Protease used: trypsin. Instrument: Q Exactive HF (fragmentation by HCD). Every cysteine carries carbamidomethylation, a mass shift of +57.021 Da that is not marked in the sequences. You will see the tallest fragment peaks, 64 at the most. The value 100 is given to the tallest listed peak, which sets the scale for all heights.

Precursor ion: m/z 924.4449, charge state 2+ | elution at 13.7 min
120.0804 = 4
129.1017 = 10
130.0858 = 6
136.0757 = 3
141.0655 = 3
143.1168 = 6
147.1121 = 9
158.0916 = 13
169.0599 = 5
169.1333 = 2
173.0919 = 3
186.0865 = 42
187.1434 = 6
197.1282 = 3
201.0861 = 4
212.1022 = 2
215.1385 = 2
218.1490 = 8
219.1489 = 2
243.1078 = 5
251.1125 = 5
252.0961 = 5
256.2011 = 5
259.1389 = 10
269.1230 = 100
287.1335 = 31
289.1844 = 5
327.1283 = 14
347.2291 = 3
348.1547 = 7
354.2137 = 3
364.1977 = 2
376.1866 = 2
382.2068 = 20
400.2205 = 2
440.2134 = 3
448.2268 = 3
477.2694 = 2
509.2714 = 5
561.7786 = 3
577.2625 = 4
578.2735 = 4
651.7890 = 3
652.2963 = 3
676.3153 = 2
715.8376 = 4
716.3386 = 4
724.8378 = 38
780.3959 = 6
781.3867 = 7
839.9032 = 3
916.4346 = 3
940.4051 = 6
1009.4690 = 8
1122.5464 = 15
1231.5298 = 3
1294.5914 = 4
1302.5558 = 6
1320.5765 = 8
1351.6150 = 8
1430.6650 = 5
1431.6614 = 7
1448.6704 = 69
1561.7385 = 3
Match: NATLPGGDIGGDRDGYAAK
Estimated probability: 0.99
Modified residues: none
Elemental formula: C77H122N24O29
Share of listed intensity explained: 82%
Observed mass: 1846.875 Da
Order not shown by the fragments: N1-A2, G7-D8, G10-D12, R13-D14, G15-Y16
Peaks accounted for: 269.1230 b3-H2O, 1448.6704 y15, 186.0865 b2, 724.8378 y15++, 287.1335 b3, 382.2068 b4-H2O, 1122.5464 y11, 327.1283 int PGGD, 158.0916 a2, 259.1389 a3, 129.1017 y1-H2O, 147.1121 y1, 218.1490 y2, 1009.4690 y10, 1351.6150 y14, 1431.6614 y15-H2O isotope, 781.3867 y16++, 187.1434 int TL-CO, 780.3959 y7, 130.0858 y1-NH3, 169.0599 b2-NH3, 289.1844 y3, 509.2714 y5, 1430.6650 y15-H2O, 1294.5914 y13, 716.3386 y15-H2O++ isotope, 715.8376 y15-H2O++, 1561.7385 y16, 173.0919 int AT, 440.2134 int PGGDI, 561.7786 y11++, 136.0757 Imm-Y, 197.1282 int TL-H2O, 212.1022 int PGG, 215.1385 int TL, 400.2205 b4, 676.3153 y14++